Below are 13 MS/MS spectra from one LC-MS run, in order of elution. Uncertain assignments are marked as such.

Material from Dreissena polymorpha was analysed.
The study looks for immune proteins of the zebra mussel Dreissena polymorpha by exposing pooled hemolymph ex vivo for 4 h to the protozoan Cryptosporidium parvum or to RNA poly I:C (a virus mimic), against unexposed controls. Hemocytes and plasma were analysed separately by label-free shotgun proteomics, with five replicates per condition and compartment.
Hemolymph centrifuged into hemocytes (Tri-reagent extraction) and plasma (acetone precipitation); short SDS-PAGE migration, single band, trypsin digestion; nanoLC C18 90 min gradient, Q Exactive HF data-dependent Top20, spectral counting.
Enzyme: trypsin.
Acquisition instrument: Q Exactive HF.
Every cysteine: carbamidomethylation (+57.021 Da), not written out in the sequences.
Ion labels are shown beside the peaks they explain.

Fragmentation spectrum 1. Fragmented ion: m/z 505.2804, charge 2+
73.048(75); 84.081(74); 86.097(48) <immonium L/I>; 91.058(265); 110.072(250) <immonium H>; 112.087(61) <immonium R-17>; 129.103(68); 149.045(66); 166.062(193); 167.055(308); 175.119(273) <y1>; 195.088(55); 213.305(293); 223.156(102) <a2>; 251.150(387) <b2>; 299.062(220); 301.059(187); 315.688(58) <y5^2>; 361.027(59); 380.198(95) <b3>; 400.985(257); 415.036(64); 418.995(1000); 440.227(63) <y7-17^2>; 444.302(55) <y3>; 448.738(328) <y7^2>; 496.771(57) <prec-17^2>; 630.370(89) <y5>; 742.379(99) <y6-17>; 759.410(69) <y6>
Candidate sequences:
1. LHEGEIRR | moderate, 80%
2. something unlisted | very weak, 20%

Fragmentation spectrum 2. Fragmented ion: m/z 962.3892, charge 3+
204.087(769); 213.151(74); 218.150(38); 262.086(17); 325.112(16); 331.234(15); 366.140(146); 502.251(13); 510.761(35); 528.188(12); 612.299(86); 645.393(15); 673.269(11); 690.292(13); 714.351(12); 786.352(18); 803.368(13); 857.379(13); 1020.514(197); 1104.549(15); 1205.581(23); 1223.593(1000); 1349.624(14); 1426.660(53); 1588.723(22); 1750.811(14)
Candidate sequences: none found

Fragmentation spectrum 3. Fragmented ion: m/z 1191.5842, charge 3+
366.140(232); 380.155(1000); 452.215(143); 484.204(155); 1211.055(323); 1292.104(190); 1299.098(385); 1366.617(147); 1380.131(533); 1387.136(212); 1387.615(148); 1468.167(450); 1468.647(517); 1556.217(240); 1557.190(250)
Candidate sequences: unknown

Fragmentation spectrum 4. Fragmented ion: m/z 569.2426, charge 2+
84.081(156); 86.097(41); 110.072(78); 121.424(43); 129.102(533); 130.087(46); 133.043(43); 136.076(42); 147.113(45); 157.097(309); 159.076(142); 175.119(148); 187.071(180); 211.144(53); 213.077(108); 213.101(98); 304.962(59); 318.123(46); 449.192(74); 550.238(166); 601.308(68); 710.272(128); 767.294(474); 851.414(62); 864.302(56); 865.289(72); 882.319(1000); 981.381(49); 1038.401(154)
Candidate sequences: none found

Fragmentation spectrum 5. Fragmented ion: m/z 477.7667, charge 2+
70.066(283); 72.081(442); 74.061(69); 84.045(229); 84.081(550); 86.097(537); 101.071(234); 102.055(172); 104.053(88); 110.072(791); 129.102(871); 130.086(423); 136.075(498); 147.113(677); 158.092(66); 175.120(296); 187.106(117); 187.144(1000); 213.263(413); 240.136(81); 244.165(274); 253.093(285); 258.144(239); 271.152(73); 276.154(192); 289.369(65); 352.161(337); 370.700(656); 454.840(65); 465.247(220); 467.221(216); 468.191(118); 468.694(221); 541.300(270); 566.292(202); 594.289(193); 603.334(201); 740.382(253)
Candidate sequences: unassigned

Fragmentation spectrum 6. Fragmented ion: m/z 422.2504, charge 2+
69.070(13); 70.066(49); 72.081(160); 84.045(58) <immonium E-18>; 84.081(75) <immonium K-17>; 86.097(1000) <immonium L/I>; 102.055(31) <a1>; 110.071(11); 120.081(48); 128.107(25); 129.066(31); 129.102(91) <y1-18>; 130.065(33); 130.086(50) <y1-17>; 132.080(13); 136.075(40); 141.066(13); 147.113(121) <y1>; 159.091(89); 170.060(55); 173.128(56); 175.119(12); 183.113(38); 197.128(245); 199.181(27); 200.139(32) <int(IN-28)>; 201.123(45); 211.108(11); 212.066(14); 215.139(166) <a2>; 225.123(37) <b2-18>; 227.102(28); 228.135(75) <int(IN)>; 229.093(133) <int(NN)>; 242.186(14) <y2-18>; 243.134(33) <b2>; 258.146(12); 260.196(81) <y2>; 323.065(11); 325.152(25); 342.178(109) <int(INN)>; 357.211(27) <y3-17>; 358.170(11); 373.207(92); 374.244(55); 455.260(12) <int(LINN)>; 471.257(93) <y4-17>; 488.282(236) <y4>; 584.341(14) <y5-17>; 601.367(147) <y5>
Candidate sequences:
1. ELINNLK | strong, 85%
2. something unlisted | very weak, 15%
Modifications: none; Matched intensity: 68%; Bonds covered: 4 of 6; Order not shown by the fragments: E1-L2

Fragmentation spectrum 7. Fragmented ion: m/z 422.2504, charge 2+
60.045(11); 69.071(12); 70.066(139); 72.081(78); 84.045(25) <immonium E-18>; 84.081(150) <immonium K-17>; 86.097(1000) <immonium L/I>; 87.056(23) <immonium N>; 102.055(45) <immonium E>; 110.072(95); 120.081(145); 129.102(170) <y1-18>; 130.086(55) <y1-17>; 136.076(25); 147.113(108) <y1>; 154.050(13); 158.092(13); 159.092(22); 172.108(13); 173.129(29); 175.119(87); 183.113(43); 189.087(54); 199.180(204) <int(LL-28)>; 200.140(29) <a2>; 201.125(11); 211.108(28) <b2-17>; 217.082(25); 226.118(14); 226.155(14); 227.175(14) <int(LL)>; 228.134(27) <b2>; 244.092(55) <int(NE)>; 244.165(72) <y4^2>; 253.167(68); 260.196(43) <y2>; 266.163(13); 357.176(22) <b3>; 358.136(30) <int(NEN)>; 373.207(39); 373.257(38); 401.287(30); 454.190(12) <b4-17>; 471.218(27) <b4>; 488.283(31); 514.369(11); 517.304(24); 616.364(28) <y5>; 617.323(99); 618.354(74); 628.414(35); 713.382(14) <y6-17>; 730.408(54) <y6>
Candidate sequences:
1. LNENLLK | strong, 90%
Modifications: none; Matched intensity: 63%; Bonds covered: 6 of 6; Order not shown by the fragments: none

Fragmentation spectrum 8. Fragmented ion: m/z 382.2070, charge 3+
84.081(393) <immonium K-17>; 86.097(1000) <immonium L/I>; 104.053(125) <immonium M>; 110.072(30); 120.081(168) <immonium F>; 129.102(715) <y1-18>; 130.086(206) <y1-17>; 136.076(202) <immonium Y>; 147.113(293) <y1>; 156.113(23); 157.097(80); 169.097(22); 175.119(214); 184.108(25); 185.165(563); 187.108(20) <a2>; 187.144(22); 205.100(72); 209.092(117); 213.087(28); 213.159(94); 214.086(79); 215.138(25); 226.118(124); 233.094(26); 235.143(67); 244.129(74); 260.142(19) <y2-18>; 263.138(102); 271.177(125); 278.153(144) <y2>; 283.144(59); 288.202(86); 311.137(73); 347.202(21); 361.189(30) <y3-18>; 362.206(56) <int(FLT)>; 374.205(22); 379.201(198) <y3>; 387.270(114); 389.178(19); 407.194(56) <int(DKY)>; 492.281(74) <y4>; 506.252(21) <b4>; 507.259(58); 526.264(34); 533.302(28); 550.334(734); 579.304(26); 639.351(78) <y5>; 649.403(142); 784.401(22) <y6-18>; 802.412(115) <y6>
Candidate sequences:
1. VDKYFLTMK | very strong, 98%
Modifications: none; Matched intensity: 54%; Bonds covered: 6 of 8; Order not shown by the fragments: V1-K3

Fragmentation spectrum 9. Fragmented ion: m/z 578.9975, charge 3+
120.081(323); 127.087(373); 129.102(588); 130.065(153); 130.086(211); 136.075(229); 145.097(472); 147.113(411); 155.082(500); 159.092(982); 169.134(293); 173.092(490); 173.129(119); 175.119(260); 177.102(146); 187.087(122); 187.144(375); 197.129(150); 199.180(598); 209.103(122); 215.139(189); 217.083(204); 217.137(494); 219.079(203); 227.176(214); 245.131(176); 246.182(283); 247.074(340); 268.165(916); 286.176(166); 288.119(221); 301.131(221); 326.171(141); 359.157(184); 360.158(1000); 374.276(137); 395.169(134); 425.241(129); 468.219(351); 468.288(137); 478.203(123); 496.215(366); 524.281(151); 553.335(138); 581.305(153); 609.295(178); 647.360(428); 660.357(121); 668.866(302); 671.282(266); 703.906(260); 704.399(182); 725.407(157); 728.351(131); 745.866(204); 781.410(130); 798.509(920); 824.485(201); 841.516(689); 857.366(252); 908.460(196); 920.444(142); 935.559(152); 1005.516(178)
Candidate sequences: unknown

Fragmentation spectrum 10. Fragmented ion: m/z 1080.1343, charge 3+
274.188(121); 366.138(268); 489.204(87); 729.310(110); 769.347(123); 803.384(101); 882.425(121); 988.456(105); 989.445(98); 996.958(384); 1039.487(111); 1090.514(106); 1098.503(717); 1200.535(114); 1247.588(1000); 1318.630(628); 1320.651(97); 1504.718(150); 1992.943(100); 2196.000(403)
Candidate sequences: not identified

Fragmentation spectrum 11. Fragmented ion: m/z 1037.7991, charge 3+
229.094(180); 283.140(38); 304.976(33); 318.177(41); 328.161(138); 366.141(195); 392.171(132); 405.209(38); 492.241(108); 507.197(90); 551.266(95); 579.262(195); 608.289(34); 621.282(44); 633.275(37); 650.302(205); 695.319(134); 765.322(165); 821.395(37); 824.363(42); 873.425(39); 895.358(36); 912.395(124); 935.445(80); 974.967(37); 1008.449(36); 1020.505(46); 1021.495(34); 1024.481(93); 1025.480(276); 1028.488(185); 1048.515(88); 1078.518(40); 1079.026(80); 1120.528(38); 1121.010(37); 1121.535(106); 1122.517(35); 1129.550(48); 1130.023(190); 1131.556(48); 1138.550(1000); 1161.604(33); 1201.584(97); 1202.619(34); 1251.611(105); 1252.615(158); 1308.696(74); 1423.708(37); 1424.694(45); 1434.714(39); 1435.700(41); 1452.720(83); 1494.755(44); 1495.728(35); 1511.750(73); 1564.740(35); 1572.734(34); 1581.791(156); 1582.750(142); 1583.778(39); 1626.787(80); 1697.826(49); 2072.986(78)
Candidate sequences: unknown

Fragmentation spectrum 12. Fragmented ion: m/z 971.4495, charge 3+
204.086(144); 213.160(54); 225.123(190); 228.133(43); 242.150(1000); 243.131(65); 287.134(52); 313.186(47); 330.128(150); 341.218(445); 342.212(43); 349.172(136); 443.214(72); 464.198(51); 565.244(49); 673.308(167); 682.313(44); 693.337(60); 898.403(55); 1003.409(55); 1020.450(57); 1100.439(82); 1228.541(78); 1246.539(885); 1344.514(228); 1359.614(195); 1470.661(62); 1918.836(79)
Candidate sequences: no peptide assigned

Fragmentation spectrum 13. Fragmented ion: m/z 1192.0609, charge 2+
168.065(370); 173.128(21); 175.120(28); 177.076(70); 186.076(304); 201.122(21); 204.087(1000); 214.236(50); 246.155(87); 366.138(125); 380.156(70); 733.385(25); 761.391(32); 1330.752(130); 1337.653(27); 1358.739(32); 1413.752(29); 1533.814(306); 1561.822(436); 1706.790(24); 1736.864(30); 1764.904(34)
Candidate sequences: no confident match